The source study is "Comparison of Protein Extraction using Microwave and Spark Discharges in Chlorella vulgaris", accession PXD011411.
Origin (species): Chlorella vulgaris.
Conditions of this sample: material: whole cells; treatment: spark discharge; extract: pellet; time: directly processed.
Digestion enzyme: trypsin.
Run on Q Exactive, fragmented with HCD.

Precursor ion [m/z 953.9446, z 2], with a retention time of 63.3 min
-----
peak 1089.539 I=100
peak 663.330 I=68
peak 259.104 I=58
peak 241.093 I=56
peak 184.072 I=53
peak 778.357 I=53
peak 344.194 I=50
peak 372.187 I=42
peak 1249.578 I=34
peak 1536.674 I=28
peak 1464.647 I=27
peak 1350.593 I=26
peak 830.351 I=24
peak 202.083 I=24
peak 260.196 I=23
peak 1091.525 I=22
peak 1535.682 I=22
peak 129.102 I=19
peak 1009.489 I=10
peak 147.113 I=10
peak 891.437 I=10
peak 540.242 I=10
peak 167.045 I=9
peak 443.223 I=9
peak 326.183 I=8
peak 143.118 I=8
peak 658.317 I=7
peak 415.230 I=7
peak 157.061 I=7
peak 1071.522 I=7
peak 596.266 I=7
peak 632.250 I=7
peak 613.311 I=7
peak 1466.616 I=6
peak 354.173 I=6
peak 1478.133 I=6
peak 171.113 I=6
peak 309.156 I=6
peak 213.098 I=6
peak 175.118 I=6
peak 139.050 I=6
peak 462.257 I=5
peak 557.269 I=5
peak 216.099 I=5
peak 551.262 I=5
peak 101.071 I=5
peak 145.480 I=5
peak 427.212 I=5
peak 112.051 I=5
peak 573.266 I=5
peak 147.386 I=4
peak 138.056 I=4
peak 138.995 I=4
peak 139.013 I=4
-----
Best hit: (+57.02)-GSGIANTC(+57.02)PTLDGGSSDIK
Chance of being right: 0.70
Peak assignments: 129.102 -> y(1)-H2O; 143.118 -> int(GI-CO); 147.113 -> y(1); 171.113 -> int(GI); 184.072 -> b(2)-H2O; 202.083 -> b(2); 216.099 -> int(NT); 241.093 -> b(3)-H2O; 259.104 -> b(3); 260.196 -> y(2); 344.194 -> a(4); 354.173 -> b(4)-H2O; 372.187 -> b(4); 415.230 -> a(5); 443.223 -> b(5); 462.257 -> y(4); 540.242 -> b(6)-NH3; 557.269 -> b(6); 658.317 -> b(7); 663.330 -> y(7); 778.357 -> y(8); 891.437 -> y(9); 1071.522 -> y(11)-H2O; 1089.539 -> y(11); 1249.578 -> y(12); 1464.647 -> y(14); 1535.682 -> y(15); 1536.674 -> y(15) 13C